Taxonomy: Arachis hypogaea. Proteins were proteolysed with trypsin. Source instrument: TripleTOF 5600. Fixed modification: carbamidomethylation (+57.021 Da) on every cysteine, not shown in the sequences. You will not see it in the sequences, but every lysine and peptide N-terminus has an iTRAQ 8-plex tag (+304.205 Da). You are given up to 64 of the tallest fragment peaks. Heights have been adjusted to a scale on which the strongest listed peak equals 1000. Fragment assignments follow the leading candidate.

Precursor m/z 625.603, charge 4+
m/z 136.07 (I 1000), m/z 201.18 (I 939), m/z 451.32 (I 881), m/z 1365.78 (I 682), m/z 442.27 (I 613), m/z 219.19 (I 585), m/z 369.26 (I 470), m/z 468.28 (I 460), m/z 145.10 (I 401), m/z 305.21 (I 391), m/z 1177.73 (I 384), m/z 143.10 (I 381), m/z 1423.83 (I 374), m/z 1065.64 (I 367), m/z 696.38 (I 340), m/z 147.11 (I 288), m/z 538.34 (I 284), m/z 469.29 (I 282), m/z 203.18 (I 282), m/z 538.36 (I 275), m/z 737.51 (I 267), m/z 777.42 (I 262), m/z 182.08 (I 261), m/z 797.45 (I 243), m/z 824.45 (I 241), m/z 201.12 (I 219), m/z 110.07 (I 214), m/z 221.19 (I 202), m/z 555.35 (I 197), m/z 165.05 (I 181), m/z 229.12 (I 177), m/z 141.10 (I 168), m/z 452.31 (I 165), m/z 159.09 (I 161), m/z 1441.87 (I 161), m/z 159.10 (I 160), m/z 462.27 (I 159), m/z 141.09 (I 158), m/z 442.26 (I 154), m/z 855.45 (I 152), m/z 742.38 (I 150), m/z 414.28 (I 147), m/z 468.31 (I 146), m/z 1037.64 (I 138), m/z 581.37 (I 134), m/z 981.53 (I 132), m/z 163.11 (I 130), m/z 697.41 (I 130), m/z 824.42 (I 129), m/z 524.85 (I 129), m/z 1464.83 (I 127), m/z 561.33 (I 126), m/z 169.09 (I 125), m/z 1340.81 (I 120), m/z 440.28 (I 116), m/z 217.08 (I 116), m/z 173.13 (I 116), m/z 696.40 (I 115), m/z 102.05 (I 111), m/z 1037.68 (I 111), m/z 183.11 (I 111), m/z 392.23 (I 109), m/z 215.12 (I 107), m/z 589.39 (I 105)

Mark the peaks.
451.32 = y1 | 538.36 = y2 | 737.51 = b1 | 369.26 = b1++ | 468.31 = b3++ | 524.85 = b4++ | 1177.73 = b5 | 1340.81 = b6 | 1441.87 = b7 | 981.53 = b11++ | 824.42 = y11-H2O++ | 1423.83 = b7-H2O | 102.05 = Imm-E | 136.07 = Imm-Y

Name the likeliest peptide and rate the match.
KPTIEYTVEEYSK [99%]